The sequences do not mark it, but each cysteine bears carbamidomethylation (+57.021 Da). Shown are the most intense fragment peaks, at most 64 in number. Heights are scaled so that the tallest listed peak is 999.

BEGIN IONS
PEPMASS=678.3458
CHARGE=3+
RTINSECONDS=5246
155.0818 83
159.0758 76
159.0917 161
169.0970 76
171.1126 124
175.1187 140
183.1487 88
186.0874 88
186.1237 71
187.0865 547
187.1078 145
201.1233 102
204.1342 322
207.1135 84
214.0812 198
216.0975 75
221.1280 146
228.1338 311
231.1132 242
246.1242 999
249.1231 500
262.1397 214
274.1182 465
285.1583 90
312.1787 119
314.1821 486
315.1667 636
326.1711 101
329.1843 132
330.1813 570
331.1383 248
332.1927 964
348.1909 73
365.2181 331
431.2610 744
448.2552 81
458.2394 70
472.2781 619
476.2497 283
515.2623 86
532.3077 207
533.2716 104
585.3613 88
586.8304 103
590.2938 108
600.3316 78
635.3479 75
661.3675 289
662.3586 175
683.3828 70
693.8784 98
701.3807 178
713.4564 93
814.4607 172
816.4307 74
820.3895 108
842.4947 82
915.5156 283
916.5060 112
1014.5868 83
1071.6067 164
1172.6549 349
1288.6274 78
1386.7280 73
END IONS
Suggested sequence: SWGASGTN[Deamidated]VTGVSDKLPLDK - secure, 98%
PTMs: deamidation on N8; Mass error: +2.1 ppm; Intensity explained: 30%; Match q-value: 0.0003; Order not fixed by the main ion series: S1-W2, S5-T7, N8-V9, S13-D14, P17-L18, D19-K20
Peaks accounted for:
- imm(W), 159.0917
- int GAS, 216.0975
- a2, 246.1242
- y2, 262.1397
- b2, 274.1182
- int PLD, 326.1711
- b3, 331.1383
- y4, 472.2781
- y5, 585.3613
- y11++, 586.8304
- y13++, 693.8784
- y6, 713.4564
- y16++, 816.4307
- y8, 915.5156
- y9, 1014.5868
- y10, 1071.6067
- y11, 1172.6549

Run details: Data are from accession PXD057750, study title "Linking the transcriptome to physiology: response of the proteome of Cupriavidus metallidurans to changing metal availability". In terms of species, the sample is from Cupriavidus metallidurans CH34. Sample details: medium: Tris-buffered mineral salt medium with sodium gluconate. Proteins were subjected to digestion with trypsin. Mass spectrometer: Orbitrap Exploris 480. Fragmentation method: HCD.